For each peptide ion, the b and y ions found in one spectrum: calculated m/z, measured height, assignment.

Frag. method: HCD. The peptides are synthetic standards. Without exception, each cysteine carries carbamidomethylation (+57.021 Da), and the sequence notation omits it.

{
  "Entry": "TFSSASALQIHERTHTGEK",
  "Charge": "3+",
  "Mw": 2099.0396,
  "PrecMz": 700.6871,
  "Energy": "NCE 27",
  "ms2": [[147.113,1,"y1"],[249.123,12,"b2"],[336.155,1,"b3"],[668.342,1,"y11++"],[724.884,5,"y12++"],[760.402,5,"y13++"],[803.918,18,"y14++"],[839.437,14,"y15++"],[882.953,22,"y16++"],[926.469,100,"y17++"],[1000.003,1,"y18++"],[1094.534,1,"y9"]]
}

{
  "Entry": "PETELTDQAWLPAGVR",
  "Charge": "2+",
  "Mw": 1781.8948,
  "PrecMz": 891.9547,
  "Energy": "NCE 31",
  "ms2": [[175.119,13,"y1"],[227.103,34,"b2"],[328.150,22,"b3"],[331.209,6,"y3"],[402.246,4,"y4"],[457.193,31,"b4"],[499.299,100,"y5"],[570.277,17,"b5"],[612.383,33,"y6"],[671.325,6,"b6"],[786.352,9,"b7"],[798.462,38,"y7"],[869.499,29,"y8"],[914.410,4,"b8"],[985.447,7,"b9"],[997.558,25,"y9"],[1112.585,25,"y10"],[1171.527,5,"b10"],[1213.632,44,"y11"],[1284.611,4,"b11"],[1326.716,21,"y12"],[1455.759,9,"y13"],[1556.807,11,"y14"]]
}

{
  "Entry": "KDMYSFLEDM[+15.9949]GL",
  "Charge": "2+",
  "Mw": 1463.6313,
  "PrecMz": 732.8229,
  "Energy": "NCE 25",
  "ms2": [[132.102,14,"y1"],[189.123,50,"y2"],[244.129,19,"b2"],[336.159,47,"y3"],[375.170,22,"b3"],[443.212,4,"b7++"],[451.186,73,"y4"],[507.734,3,"b8++"],[538.233,61,"b4"],[565.247,24,"b9++"],[580.228,53,"y5"],[625.265,40,"b5"],[638.765,23,"b10++"],[667.276,17,"b11++"],[693.312,51,"y6"],[772.333,65,"b6"],[840.381,26,"y7"],[885.417,100,"b7"],[927.413,26,"y8"],[1014.460,74,"b8"],[1090.476,8,"y9"],[1129.487,42,"b9"],[1276.522,24,"b10"],[1333.544,14,"b11"]]
}

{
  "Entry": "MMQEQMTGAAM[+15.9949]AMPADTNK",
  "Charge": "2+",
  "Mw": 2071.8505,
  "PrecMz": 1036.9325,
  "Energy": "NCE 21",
  "ms2": [[147.113,1,"y1"],[261.156,3,"y2"],[263.088,1,"b2"],[362.203,7,"y3"],[391.147,5,"b3"],[477.230,7,"y4"],[520.189,6,"b4"],[548.267,2,"y5"],[645.320,100,"y6"],[648.248,9,"b5"],[776.361,12,"y7"],[777.341,2,"y15++"],[779.288,11,"b6"],[841.863,2,"y16++"],[847.398,10,"y8"],[880.336,11,"b7"],[905.892,13,"y17++"],[937.358,3,"b8"],[971.412,1,"y18++"],[994.433,13,"y9"],[1008.395,11,"b9"],[1065.470,18,"y10"],[1079.432,9,"b10"],[1136.507,7,"y11"],[1193.529,24,"y12"],[1226.467,5,"b11"],[1294.577,23,"y13"],[1297.504,14,"b12"],[1425.617,15,"y14"],[1428.545,45,"b13"],[1525.598,1,"b14"],[1553.676,7,"y15"],[1596.635,2,"b15"],[1682.718,4,"y16"],[1711.662,2,"b16"],[1812.709,1,"b17"]]
}

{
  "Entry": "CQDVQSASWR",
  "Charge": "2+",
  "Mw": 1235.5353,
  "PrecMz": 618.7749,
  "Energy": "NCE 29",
  "ms2": [[175.119,9,"y1"],[289.096,37,"b2"],[361.198,7,"y2"],[367.683,1,"y6++"],[404.123,52,"b3"],[417.217,1,"y7++"],[448.230,20,"y3"],[503.192,17,"b4"],[519.267,18,"y4"],[538.760,1,"y9++"],[606.299,65,"y5"],[631.250,3,"b5"],[734.358,84,"y6"],[789.320,1,"b7"],[833.426,37,"y7"],[948.453,100,"y8"],[1076.512,6,"y9"]]
}

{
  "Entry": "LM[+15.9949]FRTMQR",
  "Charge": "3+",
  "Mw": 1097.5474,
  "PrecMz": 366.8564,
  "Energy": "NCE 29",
  "ms2": [[175.119,66,"y1"],[261.127,2,"b2"],[303.178,11,"y2"],[346.187,9,"y5++"],[419.721,100,"y6++"],[434.218,7,"y3"],[493.239,61,"y7++"],[535.266,25,"y4"]]
}

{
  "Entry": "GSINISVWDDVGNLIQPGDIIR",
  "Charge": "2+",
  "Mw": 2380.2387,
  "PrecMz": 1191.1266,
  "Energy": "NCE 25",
  "ms2": [[175.119,7,"y1"],[258.145,1,"b3"],[288.203,4,"y2"],[372.188,9,"b4"],[401.287,5,"y3"],[485.272,11,"b5"],[516.314,2,"y4"],[572.304,4,"b6"],[573.336,3,"y5"],[670.388,100,"y6"],[798.447,43,"y7"],[855.944,1,"y15++"],[857.452,4,"b8"],[911.531,13,"y8"],[948.994,1,"y17++"],[972.479,2,"b9"],[1005.536,1,"y18++"],[1024.615,6,"y9"],[1087.505,2,"b10"],[1138.658,4,"y10"],[1186.574,4,"b11"],[1195.679,19,"y11"],[1243.595,1,"b12"],[1294.748,4,"y12"],[1357.638,1,"b13"],[1409.775,6,"y13"],[1470.722,4,"b14"],[1524.802,9,"y14"],[1583.806,4,"b15"],[1710.881,14,"y15"],[1711.865,21,"b16"],[1809.949,3,"y16"],[1896.981,6,"y17"]]
}